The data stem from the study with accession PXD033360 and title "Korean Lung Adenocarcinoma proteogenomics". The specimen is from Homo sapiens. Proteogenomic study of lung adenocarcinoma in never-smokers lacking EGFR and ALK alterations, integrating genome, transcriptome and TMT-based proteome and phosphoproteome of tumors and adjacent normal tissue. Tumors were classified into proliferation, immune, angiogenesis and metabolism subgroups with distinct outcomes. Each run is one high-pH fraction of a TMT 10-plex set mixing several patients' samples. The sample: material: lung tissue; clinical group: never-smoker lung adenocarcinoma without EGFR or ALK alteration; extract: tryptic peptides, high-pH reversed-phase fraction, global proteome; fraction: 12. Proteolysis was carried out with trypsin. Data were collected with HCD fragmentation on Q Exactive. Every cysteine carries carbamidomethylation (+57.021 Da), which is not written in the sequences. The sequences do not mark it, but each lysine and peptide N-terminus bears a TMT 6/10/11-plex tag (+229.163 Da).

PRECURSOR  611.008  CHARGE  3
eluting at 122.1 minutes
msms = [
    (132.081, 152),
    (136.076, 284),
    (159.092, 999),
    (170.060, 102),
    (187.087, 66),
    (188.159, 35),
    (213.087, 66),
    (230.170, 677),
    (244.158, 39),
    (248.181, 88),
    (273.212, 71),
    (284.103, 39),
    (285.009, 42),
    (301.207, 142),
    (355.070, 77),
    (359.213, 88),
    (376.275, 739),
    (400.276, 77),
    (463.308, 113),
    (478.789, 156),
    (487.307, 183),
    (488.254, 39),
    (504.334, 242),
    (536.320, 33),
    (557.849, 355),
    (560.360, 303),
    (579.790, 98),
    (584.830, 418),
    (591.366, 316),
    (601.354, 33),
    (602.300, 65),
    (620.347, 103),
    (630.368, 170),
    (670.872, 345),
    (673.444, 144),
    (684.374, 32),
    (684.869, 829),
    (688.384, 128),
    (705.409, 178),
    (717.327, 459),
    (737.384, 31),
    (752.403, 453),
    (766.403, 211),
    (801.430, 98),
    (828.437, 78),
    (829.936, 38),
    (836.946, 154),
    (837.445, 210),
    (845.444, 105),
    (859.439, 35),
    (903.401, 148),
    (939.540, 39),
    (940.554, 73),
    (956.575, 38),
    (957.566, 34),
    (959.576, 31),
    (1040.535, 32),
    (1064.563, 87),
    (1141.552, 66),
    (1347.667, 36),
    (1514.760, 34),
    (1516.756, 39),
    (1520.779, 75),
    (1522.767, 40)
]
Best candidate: EENDWVRLPSK, 99%
PTMs: only the fixed ones | Elemental formula: C76[13C]8H133N19[15N]2O24 | Theoretical neutral mass: 1830.0041 Da | Share of listed intensity explained: 40% | Bonds covered: 9 of 10 | Cleavage: one end was not made by the enzyme
What each peak is: 159.09 is imm. W, 230.17 is whole tag, 359.21 is b1, 376.28 is y1, 463.31 is y2, 488.25 is b2, 557.85 is y7++, 560.36 is y3, 579.79 is b7++, 602.30 is b3, 673.44 is y4, 717.33 is b4, 903.40 is b5, 1141.55 is b7-NH3